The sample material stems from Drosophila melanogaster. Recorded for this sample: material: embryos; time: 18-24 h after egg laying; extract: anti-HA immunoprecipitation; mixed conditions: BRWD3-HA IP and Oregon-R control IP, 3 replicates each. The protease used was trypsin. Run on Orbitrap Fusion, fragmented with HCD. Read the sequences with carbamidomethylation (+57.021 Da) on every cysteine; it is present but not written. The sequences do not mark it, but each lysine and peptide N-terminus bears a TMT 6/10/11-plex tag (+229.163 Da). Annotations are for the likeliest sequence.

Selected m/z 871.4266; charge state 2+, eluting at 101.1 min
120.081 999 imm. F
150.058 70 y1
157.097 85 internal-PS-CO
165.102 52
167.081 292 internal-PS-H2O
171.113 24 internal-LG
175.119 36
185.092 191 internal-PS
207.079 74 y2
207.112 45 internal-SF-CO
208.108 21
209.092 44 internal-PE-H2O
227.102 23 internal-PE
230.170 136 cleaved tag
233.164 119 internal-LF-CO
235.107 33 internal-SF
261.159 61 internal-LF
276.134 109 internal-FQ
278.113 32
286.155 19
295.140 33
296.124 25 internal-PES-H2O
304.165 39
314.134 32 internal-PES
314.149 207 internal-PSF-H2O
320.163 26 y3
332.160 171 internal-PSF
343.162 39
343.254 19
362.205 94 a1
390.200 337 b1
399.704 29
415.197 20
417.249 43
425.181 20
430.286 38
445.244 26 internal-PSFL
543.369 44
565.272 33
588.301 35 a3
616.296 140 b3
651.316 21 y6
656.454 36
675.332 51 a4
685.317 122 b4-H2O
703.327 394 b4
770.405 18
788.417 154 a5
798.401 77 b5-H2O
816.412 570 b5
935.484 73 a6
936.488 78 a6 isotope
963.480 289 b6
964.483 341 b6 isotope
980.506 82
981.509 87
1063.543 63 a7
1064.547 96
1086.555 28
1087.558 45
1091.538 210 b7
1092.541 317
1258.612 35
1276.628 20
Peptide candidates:
1. CPESLFQPSFLGM (99%)
Mods: only the fixed ones
Molecular formula: C76[13C]4H121N16[15N]O22S2
Calculated mass: 1740.8418 Da
Matched intensity: 82%
Bonds covered: 9 of 12
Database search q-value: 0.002
Order taken from the database: P2-E3, P8-F10